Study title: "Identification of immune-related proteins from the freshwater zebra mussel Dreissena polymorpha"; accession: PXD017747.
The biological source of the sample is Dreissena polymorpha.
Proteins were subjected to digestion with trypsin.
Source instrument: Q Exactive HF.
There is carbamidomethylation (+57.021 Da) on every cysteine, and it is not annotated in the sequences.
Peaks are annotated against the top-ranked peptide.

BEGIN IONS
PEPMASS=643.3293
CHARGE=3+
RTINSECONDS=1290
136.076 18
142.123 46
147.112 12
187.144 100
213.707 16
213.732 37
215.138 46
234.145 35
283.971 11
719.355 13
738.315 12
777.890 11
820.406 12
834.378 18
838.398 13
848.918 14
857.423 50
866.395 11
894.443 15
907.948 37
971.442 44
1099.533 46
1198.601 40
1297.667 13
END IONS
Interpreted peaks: 187.144 = a2 | 857.423 = y16^2+ | 1099.533 = y9 | 215.138 = b2 | 971.442 = y8 | 1198.601 = y10 | 907.948 = y17^2+ | 234.145 = y2 | 834.378 = y7 | 848.918 = y16-NH3^2+ | 719.355 = y6 | 1297.667 = y11 | 820.406 = y15-NH3^2+ | 147.112 = y1
Possible peptides:
* ITGSSGQVVKHDEEQVSK (confidence 99%)
Mods: none
Molecular formula: C80H134N24O31
Calculated mass: 1926.9647 Da
Precursor error: +0.7 ppm
Cleavages seen: 10 of 17
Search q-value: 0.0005
Neutral mass: 1926.966 Da